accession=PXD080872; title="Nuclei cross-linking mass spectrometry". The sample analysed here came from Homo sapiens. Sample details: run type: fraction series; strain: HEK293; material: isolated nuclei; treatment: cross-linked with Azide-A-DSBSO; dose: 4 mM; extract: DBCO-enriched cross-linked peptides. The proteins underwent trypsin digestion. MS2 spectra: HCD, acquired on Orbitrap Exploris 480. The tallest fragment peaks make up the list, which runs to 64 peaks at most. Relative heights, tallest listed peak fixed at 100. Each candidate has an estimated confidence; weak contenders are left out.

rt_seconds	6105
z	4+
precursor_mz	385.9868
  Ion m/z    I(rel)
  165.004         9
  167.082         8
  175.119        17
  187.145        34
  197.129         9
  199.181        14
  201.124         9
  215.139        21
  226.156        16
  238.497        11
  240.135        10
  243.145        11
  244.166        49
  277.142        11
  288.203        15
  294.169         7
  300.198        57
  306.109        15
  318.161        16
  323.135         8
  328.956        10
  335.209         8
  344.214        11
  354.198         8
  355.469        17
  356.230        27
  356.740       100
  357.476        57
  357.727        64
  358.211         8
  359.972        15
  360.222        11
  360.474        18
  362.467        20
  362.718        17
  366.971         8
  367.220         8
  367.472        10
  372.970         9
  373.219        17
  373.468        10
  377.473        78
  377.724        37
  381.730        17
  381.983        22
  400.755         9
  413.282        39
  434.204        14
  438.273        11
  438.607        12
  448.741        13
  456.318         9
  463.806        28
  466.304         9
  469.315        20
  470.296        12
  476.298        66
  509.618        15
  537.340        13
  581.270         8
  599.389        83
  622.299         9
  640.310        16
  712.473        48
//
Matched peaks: 244.166 y2 +PK, 599.389 y6, 300.198 y6^2, 712.473 y7 +L, 356.740 y7^2, 413.282 y8^2 +I, 463.806 y9^2 +T, 537.340 y10^2 +F, 476.298 y13^3 +PQK, 357.476 y13^4, 226.156 y2-H2O, 323.135 b3-NH3, 381.730 precursor-NH3^4, 243.145 int. GGK, 356.230 int. LGGK, 357.727 y13^4 13C, 381.983 precursor-NH3^4 13C
Top candidate: NPQKFTILGGKLPK, very high
Calculated monoisotopic mass: 1539.9137 Da
Precursor error: +2.8 ppm
Explained intensity: 51%
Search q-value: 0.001
Species: Homo sapiens